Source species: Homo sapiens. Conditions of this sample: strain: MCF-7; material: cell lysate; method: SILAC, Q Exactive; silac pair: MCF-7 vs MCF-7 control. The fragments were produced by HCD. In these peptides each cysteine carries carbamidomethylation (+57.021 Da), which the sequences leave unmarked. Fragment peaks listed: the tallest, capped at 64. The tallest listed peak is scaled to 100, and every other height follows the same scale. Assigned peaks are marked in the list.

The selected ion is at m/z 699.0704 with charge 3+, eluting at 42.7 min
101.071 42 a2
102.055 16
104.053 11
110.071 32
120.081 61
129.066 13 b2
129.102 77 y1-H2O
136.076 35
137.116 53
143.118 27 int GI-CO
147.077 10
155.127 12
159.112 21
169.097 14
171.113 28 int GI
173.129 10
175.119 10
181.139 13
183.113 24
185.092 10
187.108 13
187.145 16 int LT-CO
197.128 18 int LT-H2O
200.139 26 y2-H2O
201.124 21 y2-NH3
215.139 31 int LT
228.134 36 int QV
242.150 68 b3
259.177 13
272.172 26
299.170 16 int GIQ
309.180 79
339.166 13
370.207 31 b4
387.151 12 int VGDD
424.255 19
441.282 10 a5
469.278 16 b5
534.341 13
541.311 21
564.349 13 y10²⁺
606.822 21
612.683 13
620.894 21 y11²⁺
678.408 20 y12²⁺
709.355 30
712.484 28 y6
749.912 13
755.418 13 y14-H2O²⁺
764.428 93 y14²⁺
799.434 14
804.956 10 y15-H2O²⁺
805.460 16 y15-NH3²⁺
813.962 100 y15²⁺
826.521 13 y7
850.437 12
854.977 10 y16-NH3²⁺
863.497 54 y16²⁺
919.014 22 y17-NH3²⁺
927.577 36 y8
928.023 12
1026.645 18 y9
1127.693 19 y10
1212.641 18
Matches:
1. AGIQVVGDDLTVTNPKRIAK - 99%
Mods: none
Elemental formula: C91H159N27O29
Mass error: +4.6 ppm
Matched intensity: 60%
Protein: Alpha-enolase (ENO1, P06733)
Location: 311-330
Taxon: Homo sapiens
Precursor neutral mass: 2094.189 Da
Residues the ladder does not order: A1-G2, G7-D8, P15-K20